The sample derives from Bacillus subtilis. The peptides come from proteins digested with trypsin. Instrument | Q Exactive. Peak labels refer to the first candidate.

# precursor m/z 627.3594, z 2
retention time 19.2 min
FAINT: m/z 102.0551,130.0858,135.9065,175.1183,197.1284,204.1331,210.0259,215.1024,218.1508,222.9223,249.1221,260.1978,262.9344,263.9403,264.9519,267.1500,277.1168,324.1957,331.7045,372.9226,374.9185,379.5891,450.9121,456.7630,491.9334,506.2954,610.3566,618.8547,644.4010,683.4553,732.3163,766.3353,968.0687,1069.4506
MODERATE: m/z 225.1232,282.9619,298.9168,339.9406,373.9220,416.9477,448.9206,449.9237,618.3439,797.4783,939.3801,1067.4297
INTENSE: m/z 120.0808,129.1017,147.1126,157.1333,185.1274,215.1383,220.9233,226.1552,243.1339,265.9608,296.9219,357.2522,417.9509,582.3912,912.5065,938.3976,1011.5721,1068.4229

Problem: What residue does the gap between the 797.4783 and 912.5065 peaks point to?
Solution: Taking the difference yields 115.0282, in agreement with aspartate (D), residue mass 115.0269.

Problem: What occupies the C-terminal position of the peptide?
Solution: Lysine [K].

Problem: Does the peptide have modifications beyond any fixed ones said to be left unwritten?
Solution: None.

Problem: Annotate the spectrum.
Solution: 215.1383: a2; 243.1339: b2; 912.5065: y8; 357.2522: y3; 147.1126: y1; 129.1017: y1-H2O; 1011.5721: y9; 582.3912: y5; 618.3439: p-H2O++; 225.1232: b2-H2O; 797.4783: y7; 102.0551: a1; 506.2954: y9++; 456.7630: y8++; 130.0858: y1-NH3; 260.1978: y2; 683.4553: y6; 324.1957: b3-H2O; 618.8547: p-NH3++

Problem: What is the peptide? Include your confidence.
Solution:
1. ELVDNTPKPLK: almost certain, 99%

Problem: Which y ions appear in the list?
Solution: y1, y2, y3, y5, y6, y7, y8 and y9.

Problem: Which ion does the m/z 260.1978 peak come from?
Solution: At m/z 260.1978 the ion is y2, which denotes the last 2 residues (LK), charge 1+.

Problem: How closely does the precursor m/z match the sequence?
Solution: The calculated m/z equals 627.3586; accordingly, the error equals +1.2 ppm.

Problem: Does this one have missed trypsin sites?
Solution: Zero.